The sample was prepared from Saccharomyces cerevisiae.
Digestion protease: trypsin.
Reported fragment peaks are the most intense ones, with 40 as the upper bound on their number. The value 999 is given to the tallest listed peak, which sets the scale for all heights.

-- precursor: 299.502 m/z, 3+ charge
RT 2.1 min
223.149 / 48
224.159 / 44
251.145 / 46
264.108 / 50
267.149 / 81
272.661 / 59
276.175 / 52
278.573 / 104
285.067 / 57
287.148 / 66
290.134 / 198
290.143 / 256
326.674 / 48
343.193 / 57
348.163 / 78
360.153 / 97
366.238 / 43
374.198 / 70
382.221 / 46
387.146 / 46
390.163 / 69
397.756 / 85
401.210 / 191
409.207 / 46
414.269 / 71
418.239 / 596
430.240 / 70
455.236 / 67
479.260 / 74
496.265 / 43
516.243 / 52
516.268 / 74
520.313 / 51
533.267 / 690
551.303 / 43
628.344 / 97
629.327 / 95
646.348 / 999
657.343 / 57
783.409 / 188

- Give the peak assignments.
  290.143 y2 +DR, 418.239 y3 +K, 533.267 y4 +D, 646.348 y5 +L, 783.409 y6 +H, 251.145 b2 +LH, 479.260 b4 +LD, 401.210 y3-NH3, 516.243 y4-NH3, 628.344 y5-H2O, 629.327 y5-NH3

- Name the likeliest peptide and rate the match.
  LHLDKDR, probability 99%